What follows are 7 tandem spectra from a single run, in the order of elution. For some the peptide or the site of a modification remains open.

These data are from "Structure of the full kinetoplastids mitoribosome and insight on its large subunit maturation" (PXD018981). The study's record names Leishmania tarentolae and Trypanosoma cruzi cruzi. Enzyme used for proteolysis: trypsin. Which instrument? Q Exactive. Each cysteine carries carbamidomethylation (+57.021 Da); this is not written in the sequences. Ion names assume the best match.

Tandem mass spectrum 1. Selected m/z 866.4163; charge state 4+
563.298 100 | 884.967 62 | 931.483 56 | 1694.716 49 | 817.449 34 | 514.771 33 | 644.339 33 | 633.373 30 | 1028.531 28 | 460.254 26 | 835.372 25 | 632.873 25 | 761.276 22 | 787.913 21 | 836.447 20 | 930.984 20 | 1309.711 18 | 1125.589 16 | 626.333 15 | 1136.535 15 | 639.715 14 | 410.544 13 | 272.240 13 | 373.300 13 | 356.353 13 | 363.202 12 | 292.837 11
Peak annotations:
y11: 931.483
y12 +P: 1028.531
y12++: 514.771
y13 +P: 1125.589
y13++: 563.298
y18++: 787.913
y19++ +P: 836.447
y20++ +P: 884.967
b7: 835.372
b10 +PGF: 1136.535
b15: 1694.716
internal-PPPA: 363.202
internal-PPPPA: 460.254
Rank 1: KCDFVGQPGFNDDDVPPPPAPSPPPSAASAAASAK
Estimated confidence: 0.60
Observed mass: 3461.636 Da

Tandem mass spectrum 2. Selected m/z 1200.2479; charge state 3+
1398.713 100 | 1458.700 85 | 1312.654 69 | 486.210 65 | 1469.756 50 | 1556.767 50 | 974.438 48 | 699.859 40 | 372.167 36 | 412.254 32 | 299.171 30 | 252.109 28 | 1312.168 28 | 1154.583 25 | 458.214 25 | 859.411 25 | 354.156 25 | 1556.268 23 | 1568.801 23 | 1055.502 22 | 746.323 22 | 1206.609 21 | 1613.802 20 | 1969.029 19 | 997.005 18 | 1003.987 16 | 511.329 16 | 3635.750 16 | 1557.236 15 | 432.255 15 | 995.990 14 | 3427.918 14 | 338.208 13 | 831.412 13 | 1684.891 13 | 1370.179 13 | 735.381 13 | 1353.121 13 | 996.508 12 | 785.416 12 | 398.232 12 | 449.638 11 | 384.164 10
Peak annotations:
y3 +KER: 432.255
y9: 1154.583
y11 +PF: 1398.713
y11++: 699.859
y12 +A: 1469.756
y12++: 735.381
y13 +V: 1568.801
y23++: 1312.168
y27++: 1556.268
b3 +FSH: 372.167
b4 +N: 486.210
b6 +PY: 746.323
b7 +I: 859.411
b8 +D: 974.438
y6-NH3: 785.416
b3-H2O: 354.156
b19-H2O++: 1055.502
a4: 458.214
a7: 831.412
internal-HN: 252.109
y27++ iso1: 1556.767
Rank 1: FSHNPYIDPDGVEVTELDVAPFNTHEQIKER via the M+2 peak
Estimated confidence: 0.90
Calculated mass: 3595.7219 Da | Observed mass: 3597.722 Da (M+2 peak)

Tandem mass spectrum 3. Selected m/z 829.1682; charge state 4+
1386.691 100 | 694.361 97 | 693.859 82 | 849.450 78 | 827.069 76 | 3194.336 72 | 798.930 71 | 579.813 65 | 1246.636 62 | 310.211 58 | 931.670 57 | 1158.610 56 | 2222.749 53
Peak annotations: no assignments
Rank 1: not identified
Observed mass: 3312.644 Da

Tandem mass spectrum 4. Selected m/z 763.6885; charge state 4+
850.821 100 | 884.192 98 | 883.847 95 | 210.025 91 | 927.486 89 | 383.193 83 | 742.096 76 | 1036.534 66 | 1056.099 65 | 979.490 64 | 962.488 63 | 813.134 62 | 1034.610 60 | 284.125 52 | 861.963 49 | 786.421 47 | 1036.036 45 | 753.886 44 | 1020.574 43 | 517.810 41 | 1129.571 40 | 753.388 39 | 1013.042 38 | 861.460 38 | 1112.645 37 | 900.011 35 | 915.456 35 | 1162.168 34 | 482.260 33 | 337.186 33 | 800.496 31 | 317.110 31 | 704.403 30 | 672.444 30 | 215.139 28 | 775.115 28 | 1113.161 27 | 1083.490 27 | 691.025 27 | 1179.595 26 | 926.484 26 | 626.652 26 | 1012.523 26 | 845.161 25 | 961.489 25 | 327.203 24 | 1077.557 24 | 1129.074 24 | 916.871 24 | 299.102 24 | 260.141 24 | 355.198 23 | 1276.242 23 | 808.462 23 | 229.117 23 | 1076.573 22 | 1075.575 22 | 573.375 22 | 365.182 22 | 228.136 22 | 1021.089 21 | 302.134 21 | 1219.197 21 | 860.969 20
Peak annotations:
y5: 573.375
y6 +V: 672.444
y7 +Q: 800.496
y9 +PH: 1034.610
y9++: 517.810
y15++: 900.011
y17++ +QL: 1020.574
y18++ +A: 1056.099
y18+++: 704.403
y19++ +L: 1112.645
y19+++: 742.096
y20++ +V: 1162.168
y20+++: 775.115
y21++ +N: 1219.197
y21+++: 813.134
y22+++ +L: 850.821
y23+++ +V: 883.847
y24+++ +V: 916.871
b3 +EAT: 302.134
b3-H2O: 284.125
b4-H2O: 383.193
b5-H2O: 482.260
b8-H2O: 808.462
internal-LT: 215.139
internal-LN: 228.136
internal-VLN: 327.203
Rank 1: EATVVLNVLAQLHREQLTPHQVTLLAR via the M+2 peak
Estimated confidence: 0.99
Calculated mass: 3048.7196 Da | Observed mass: 3050.725 Da (M+2 peak)

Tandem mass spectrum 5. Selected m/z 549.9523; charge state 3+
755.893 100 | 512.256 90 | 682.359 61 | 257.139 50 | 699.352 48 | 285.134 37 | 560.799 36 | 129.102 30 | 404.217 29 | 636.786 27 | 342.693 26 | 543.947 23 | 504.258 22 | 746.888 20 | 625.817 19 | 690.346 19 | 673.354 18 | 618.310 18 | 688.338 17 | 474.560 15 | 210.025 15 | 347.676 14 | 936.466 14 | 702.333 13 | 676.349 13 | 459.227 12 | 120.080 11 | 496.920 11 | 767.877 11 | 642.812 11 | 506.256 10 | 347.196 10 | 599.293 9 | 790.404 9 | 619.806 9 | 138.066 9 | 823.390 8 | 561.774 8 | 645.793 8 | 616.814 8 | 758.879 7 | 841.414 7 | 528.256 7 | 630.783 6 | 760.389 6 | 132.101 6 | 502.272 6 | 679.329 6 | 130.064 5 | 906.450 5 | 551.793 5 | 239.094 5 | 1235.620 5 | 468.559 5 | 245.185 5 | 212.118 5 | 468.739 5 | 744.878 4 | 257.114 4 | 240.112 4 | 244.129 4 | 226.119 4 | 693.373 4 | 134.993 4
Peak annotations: no assignments
Rank 1: unknown
Observed mass: 1646.835 Da

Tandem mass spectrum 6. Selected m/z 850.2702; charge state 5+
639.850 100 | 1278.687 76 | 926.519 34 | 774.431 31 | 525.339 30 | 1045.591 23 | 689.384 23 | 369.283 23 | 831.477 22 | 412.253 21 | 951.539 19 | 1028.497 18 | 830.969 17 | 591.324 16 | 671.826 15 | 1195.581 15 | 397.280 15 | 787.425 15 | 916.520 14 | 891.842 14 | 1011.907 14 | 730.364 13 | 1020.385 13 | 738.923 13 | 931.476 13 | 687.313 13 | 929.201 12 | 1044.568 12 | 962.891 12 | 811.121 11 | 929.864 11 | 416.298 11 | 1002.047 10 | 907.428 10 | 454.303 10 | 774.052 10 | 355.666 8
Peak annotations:
y3 +KLR: 416.298
y6 +SAD: 689.384
y8 +NI: 916.520
y9 +Q: 1044.568
y10++ +H: 591.324
y11 +P: 1278.687
y11++: 639.850
y13++ +VV: 738.923
y14++ +A: 774.431
y15++ +L: 830.969
y18++ +GAL: 951.539
y23+++: 811.121
y26+++ +LQL: 929.201
b4: 397.280
b5 +Q: 525.339
b11-H2O: 1195.581
a4: 369.283
internal-VLQL: 454.303
y15++ iso1: 831.477
Rank 1: VLAIQPSNCETFVLQLACAKVGALLAVVPHQNISADKLR via the M+3 peak
Estimated confidence: 0.90
Calculated mass: 4243.2973 Da | Observed mass: 4246.315 Da (M+3 peak)

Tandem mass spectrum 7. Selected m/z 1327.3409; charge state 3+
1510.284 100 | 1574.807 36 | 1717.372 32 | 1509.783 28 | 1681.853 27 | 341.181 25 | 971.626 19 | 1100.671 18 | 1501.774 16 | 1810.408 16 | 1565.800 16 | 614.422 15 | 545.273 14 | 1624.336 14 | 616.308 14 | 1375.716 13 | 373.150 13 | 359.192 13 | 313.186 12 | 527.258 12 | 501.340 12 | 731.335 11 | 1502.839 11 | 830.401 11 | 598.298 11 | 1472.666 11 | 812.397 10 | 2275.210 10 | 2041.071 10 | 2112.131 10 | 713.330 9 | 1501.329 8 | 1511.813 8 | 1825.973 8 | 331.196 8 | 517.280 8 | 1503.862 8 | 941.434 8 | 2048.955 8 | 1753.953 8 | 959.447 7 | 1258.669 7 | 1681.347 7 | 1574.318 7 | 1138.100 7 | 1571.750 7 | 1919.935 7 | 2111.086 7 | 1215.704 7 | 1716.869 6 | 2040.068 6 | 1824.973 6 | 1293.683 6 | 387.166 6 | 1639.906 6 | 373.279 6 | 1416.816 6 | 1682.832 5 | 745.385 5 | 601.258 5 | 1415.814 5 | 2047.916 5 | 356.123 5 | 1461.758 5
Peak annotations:
y3 +LLK: 373.279
y4 +Q: 501.340
y5 +L: 614.422
y8 +PFI: 971.626
y9 +E: 1100.671
y10 +D: 1215.704
y12 +SL: 1415.814
y13 +S: 1502.839
y14 +H: 1639.906
y15 +N: 1753.953
y16 +A: 1824.973
y18 +SQ: 2040.068
y23++: 1293.683
y27++: 1509.783
y28++ +E: 1574.318
y30++ +DV: 1681.347
y31++ +A: 1716.869
b4: 359.192
b5 +W: 545.273
b6 +A: 616.308
b7 +D: 731.335
b8 +V: 830.401
b9 +E: 959.447
y28-NH3++: 1565.800
b4-H2O: 341.181
b5-H2O: 527.258
b6-H2O: 598.298
b7-H2O: 713.330
b8-H2O: 812.397
b9-H2O: 941.434
b18-H2O: 1919.935
a4: 331.196
a5: 517.280
internal-ALQ: 313.186
internal-WAD: 373.150
y12 iso1: 1416.816
y27++ iso1: 1510.284
y28++ iso1: 1574.807
y30++ iso1: 1681.853
y31++ iso1: 1717.372
y16 iso1: 1825.973
y18 iso1: 2041.071
Rank 1: SGTIWADVEPTAYALQYASQANHSSLDEPFILQLLK via the M+3 peak
Estimated confidence: 0.30
Other candidates: SGTIWADVEPTAYALQ(deam)YASQANHSSLDEPFILQLLK via the M+2 peak (confidence 0.30); SGTIWADVEPTAYALQYASQAN(deam)HSSLDEPFILQLLK via the M+2 peak (confidence 0.20); SGTIWADVEPTAYALQYASQ(deam)ANHSSLDEPFILQLLK via the M+2 peak (confidence 0.20)
The 1 Da shift has two readings: isotope or deamidation.
Observed mass: 3979.001 Da (M+3 peak)